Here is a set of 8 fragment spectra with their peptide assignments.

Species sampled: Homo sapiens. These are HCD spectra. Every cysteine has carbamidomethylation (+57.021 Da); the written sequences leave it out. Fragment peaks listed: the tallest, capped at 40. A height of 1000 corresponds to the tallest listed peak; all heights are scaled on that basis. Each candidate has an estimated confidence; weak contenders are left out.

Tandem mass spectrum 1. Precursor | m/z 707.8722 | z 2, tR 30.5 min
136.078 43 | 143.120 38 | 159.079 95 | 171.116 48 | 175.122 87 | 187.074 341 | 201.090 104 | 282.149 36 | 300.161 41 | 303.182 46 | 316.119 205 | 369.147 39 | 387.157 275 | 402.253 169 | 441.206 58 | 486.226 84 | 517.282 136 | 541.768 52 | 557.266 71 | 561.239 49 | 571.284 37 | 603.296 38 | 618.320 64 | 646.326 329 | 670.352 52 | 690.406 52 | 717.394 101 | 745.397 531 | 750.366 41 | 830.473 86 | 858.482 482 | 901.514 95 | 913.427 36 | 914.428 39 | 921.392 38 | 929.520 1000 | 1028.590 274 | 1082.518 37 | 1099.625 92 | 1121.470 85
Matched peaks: b2 +GE (187.07), b3 +E (316.12), b4 +A (387.16), b5 +V (486.23), b6 +A (557.27), b7 +L (670.35), b4-H2O (369.15), a2 (159.08), AV-CO internal (143.12), AV internal (171.12), EA internal (201.09), EAV-H2O internal (282.15), EAV internal (300.16)
Proposed sequence: GEEAVALVEELQK 0.95

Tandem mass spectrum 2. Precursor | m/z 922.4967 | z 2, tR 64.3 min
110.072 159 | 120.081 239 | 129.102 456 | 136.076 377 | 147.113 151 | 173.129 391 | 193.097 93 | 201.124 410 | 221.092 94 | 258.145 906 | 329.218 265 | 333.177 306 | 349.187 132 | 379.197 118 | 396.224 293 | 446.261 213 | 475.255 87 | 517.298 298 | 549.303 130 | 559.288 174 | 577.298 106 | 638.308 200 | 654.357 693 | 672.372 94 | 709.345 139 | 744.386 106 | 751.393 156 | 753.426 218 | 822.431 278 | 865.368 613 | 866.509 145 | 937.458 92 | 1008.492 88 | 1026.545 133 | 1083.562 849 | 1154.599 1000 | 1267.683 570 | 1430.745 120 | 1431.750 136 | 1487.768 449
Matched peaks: y1 +K (147.11), y3 +GE (333.18), y4 +L (446.26), y5 +A (517.30), y6 +H (654.36), y7 +V (753.43), y8 +L (866.51), y9 +C (1026.55), y10 +G (1083.56), y11 +A (1154.60), y12 +L (1267.68), y13 +Y (1430.75), y14 +G (1487.77), y14 2+ (744.39), y16 2+ +GV (822.43), b2 +SL (201.12), b3 +G (258.15), b6 +VGY (577.30), y1-H2O (129.10), b5-H2O (396.22), b6-H2O (559.29), b7-H2O (672.37), a2 (173.13), a6 (549.30), GY-CO internal (193.10), GY internal (221.09), immonium H (110.07), immonium Y (136.08), y13 isotope (1431.75)
Proposed sequence: SLGVGYLAGCLVHALGEK 0.99

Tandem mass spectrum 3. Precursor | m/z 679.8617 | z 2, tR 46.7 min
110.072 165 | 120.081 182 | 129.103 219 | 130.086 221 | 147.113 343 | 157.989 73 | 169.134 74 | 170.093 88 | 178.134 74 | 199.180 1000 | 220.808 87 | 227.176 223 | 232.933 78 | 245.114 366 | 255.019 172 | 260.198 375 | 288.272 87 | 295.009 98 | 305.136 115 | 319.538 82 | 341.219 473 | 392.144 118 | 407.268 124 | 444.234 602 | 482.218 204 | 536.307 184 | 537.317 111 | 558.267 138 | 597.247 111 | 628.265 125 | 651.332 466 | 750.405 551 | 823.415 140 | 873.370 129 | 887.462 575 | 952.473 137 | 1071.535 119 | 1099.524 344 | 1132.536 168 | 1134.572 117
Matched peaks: y1 +K (147.11), y2 +L (260.20), y3 +F (407.27), y4 +E (536.31), y5 +D (651.33), y6 +V (750.41), y7 +H (887.46), y7 2+ (444.23), y9 +NM (1132.54), b2 +LI (227.18), b3 +N (341.22), b7 (823.42), b9 +EF (1099.52), y1-H2O (129.10), y1-NH3 (130.09), y9-NH3 2+ (558.27), a2 (199.18), a9 (1071.54), DEF internal (392.14), NMHV internal (482.22), immonium H (110.07), immonium F (120.08)
Proposed sequence: LINMHVDEFLK 0.99

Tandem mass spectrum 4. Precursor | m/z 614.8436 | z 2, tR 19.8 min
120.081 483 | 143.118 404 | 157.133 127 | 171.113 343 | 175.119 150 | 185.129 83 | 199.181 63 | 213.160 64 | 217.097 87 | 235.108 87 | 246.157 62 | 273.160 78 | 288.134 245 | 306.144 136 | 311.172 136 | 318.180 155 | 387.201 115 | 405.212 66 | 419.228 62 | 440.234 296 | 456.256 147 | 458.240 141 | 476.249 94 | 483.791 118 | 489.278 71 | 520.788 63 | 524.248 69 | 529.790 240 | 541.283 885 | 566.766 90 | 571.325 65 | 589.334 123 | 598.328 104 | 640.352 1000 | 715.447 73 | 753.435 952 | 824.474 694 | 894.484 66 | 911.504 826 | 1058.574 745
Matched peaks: y1 +R (175.12), y2 +A (246.16), y4 +GH (440.23), y5 +T (541.28), y6 +V (640.35), y7 +L (753.44), y8 +A (824.47), y9 +S (911.50), y9 2+ (456.26), y10 +F (1058.57), y10 2+ (529.79), b2 +AV (171.11), b3 +F (318.18), b4 +S (405.21), b5 +A (476.25), b6 +L (589.33), y9-NH3 (894.48), y10-H2O 2+ (520.79), b4-H2O (387.20), b5-H2O (458.24), b6-H2O (571.33), a2 (143.12), AL-CO internal (157.13), AL internal (185.13), LV internal (213.16), FS-H2O internal (217.10), FS internal (235.11), FSA-H2O internal (288.13), FSA internal (306.14), FSAL internal (419.23), immonium F (120.08)
Proposed sequence: AVFSALVTGHAR 0.99

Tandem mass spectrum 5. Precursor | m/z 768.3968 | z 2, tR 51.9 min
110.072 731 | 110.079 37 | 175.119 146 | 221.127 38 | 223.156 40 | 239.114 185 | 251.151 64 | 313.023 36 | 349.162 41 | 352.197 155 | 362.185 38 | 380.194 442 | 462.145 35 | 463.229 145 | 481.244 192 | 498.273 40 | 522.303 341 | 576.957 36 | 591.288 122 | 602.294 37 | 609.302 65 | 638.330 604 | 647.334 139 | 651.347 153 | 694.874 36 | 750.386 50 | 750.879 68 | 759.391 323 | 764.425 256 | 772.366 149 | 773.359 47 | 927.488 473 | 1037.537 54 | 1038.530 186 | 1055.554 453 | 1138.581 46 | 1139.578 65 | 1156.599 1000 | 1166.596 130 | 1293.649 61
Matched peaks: y1 +R (175.12), y4 +SFL (522.30), y5 +E (651.35), y6 +L (764.43), y7 +Y (927.49), y8 +Q (1055.55), y9 +T (1156.60), y10 +H (1293.65), y10 2+ (647.33), b3 +[Acetyl]-SLH (380.19), b4 +T (481.24), b5 +Q (609.30), b6 +Y (772.37), y8-H2O (1037.54), y8-NH3 (1038.53), y9-H2O (1138.58), y9-NH3 (1139.58), y10-H2O 2+ (638.33), y11-H2O 2+ (694.87), b3-H2O (362.19), b4-H2O (463.23), b5-H2O (591.29), a3 (352.20), parent-H2O 2+ (759.39), LH-CO internal (223.16), HT internal (239.11), LH internal (251.15), immonium H (110.07)
Proposed sequence: [Acetyl]-SLHTQYLESFLR 0.99

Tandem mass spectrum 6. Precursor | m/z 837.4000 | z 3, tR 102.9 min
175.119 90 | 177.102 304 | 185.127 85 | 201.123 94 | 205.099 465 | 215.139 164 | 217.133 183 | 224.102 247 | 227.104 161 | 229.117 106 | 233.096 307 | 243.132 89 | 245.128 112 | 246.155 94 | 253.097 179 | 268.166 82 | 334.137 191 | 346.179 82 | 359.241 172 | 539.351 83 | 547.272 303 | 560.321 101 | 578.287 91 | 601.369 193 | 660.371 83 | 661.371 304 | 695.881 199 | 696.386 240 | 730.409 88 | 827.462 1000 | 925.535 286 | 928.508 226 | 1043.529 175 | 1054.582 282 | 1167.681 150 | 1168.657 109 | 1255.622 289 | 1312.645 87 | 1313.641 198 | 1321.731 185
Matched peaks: y1 +R (175.12), y2 +A (246.16), y3 +L (359.24), y5 +EI (601.37), y6 +E (730.41), y7 +P (827.46), y8 +T (928.51), y9 +D (1043.53), y11 +PD (1255.62), y12 +G (1312.65), b2 +TM (233.10), b3 +L (346.18), a2 (205.10), LA internal (185.13), LT internal (215.14), PF-CO internal (217.13), PE internal (227.10), EI internal (243.13), PF internal (245.13), FAN[Deamidated] internal (334.14)
Proposed sequence: TMLTGYTPFAN[Deamidated]GPDDTPEEILAR 0.95

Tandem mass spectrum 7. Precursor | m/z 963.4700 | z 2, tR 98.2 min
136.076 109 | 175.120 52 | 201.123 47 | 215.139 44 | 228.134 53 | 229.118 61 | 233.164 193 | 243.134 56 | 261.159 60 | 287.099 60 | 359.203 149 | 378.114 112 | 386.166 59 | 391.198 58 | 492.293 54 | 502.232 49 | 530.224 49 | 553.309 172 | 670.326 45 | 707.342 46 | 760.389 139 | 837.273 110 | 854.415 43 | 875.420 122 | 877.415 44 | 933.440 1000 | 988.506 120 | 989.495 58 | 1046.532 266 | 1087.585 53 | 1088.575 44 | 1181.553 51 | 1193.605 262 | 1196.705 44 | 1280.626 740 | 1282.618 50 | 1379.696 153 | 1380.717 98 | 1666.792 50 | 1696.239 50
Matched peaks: y1 +R (175.12), y3 +PS (359.20), y6 +NSF (707.34), y8 +PE (933.44), y9 +L (1046.53), y10 +F (1193.61), y11 +S (1280.63), y12 +V (1379.70), b2 +FL (261.16), b5-NH3 (530.22), a2 (233.16), LD-CO internal (201.12), LD internal (229.12), DGN internal (287.10), DGNV internal (386.17)
Proposed sequence: FLDGNVSFLPENSFPSR 0.90

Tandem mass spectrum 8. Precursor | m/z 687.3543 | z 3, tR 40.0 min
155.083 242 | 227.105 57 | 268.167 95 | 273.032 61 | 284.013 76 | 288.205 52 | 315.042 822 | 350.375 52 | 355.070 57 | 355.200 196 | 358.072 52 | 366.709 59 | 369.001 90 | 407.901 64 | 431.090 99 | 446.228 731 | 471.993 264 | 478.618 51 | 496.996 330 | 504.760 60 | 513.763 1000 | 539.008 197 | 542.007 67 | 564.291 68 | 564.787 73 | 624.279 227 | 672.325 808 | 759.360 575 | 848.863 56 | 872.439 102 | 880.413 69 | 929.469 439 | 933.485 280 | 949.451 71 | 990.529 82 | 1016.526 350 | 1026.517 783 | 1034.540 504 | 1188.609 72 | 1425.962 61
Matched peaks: y4 (446.23), y6 +PE (672.33), y7 +S (759.36), y8 +L (872.44), y9 +G (929.47), y10 +P (1026.52), y10 2+ (513.76), y11 2+ +T (564.29), b7 (624.28), b10 +PLV (933.49), b11 +T (1034.54), b13 +PG (1188.61), y10-H2O 2+ (504.76), b11-H2O (1016.53), PG internal (155.08), PE internal (227.11), PGL internal (268.17), VTPG internal (355.20)
Proposed sequence: GGSPTSHPLVTPGLSPEPSDK 0.90